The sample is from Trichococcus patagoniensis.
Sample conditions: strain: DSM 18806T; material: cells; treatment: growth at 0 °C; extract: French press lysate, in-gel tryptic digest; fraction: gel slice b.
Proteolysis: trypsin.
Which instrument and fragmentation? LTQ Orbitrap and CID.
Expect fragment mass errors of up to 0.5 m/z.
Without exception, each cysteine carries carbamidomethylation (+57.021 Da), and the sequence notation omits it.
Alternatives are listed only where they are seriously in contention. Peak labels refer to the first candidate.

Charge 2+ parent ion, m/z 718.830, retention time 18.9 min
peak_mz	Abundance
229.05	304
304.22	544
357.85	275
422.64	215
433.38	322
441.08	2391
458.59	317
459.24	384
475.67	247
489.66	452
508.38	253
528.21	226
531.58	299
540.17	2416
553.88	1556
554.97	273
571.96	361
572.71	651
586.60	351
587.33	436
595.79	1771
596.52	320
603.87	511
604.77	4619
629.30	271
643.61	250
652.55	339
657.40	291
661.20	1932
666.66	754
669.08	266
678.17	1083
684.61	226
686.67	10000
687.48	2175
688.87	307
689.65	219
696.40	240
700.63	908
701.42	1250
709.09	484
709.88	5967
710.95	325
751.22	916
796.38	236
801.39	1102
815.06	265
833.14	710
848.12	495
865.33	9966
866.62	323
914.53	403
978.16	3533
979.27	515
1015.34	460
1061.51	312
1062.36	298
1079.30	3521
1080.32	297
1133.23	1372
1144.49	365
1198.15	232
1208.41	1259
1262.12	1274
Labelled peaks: 304.22 is y2, 751.22 is y5, 865.33 is y6, 978.16 is y7, 489.66 is y7++, 1079.30 is y8, 540.17 is y8++, 1208.41 is y9, 604.77 is y9++, 661.20 is y10++, 229.05 is b2, 357.85 is b3, 459.24 is b4, 833.14 is b7, 1133.23 is b9, 1262.12 is b10, 848.12 is y6-NH3, 595.79 is y9-H2O++, 669.08 is b6-NH3, 441.08 is y3 or b4-H2O, 709.88 is precursor-H2O++, 1080.32 is y8 13C
Ranking:
- DIETINM[Oxidation]YHER (0.99)
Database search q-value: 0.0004
Source protein: Glucan 1,6-alpha-glucosidase (C8U37_104102, A0A2T5INQ3)
Location: 373-383
Neutral mass: 1435.645 Da